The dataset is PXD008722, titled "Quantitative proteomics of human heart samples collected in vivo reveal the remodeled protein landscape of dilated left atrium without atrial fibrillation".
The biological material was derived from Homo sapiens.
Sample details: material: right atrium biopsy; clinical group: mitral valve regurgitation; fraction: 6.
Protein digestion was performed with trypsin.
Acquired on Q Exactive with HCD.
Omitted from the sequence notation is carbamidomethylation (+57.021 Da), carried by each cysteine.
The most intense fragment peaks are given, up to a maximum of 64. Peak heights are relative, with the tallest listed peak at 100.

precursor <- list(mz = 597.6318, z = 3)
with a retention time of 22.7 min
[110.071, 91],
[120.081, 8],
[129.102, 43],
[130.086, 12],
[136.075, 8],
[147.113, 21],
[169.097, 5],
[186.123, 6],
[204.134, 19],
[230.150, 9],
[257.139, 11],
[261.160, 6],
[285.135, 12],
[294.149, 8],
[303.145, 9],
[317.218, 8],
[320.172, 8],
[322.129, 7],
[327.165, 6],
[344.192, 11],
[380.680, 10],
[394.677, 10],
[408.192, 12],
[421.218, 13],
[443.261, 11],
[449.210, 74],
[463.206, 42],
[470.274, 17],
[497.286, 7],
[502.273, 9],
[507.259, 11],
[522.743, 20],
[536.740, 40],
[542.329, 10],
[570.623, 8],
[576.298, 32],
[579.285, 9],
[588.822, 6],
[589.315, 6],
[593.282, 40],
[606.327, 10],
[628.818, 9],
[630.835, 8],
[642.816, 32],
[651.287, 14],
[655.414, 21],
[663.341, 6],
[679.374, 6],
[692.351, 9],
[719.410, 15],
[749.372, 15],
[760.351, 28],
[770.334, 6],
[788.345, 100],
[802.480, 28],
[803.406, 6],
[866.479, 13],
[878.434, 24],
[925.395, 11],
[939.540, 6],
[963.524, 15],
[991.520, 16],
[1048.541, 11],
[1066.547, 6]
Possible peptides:
1) YREW[Oxidation]HHFLVVNM[Oxidation]K (prob. 90%)
Modifications: oxidation on W4 and oxidation on M12; Chemical formula: C83H119N23O20S; Calculated mass: 1789.8722 Da; Mass error: +0.7 ppm; Cleavages seen: 11 of 12; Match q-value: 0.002; From protein: Phosphatidylethanolamine-binding protein 1 (PEBP1, P30086); Precursor neutral mass: 1789.874 Da; Order taken from the database: Y1-R2
Fragment annotation: y1 (147.113), y2 (294.149), y3 (408.192), y4 (507.259), y5 (606.327), y6 (719.410), y7 (866.479), y8++ (502.273), b2 (320.172), b3 (449.210), b4 (651.287), b5 (788.345), b5++ (394.677), b6++ (463.206), b7++ (536.740), b8++ (593.282), b9++ (642.816), b10++ (692.351), b11++ (749.372), y1-H2O (129.102), y1-NH3 (130.086), y2-CH4SO (230.150), y3-CH4SO (344.192), y4-CH4SO (443.261), y5-CH4SO (542.329), y6-CH4SO (655.414), y7-CH4SO (802.480), y8-CH4SO (939.540), y8-CH4SO++ (470.274), b2-NH3 (303.145), b5-H2O (770.334), a3 (421.218), a5 (760.351), p-CH4SO+++ (576.298), int. HF-CO (257.139), int. FL (261.160), int. HF (285.135), int. HFLV (497.286), imm(H) (110.071), imm(F) (120.081), imm(Y) (136.075)